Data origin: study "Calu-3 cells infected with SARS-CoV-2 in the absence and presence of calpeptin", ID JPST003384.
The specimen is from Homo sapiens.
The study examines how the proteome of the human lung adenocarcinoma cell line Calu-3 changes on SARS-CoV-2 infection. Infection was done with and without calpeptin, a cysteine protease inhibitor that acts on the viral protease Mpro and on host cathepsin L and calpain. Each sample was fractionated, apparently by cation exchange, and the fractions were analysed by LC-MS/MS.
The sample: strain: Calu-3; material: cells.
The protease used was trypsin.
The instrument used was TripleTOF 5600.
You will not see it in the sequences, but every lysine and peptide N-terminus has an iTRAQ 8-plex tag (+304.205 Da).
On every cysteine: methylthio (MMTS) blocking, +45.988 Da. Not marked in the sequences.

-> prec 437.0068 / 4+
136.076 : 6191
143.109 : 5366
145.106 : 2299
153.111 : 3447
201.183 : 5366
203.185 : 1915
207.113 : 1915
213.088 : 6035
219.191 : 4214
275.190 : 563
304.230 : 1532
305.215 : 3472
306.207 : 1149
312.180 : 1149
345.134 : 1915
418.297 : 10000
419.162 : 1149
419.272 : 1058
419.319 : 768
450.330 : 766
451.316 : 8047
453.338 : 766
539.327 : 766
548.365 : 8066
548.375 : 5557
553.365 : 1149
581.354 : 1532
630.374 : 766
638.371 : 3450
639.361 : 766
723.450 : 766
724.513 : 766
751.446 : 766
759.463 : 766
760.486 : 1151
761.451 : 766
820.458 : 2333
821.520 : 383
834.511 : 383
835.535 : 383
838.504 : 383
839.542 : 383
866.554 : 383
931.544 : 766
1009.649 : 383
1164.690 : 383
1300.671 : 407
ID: IYGISFPDPK - 98%
Modified residues: only the fixed ones; Formula: C69[13C]14H129N17[15N]2O21; Theoretical neutral mass: 1744.0021 Da; Error: -2.3 ppm; Matched intensity: 39%; Backbone bonds with an ion: 6 of 9; From protein: Threonine--tRNA ligase 1, cytoplasmic (TARS1, P26639); Residues: 297-306; Stretches of unproven order: I4-S5, F6-D8
Marked peaks: {"136.076": "Imm-Y", "305.215": "tag ion", "418.297": "b1", "451.316": "y1", "548.375": "y2", "553.365": "a2", "581.354": "b2", "638.371": "b3", "838.504": "b5"}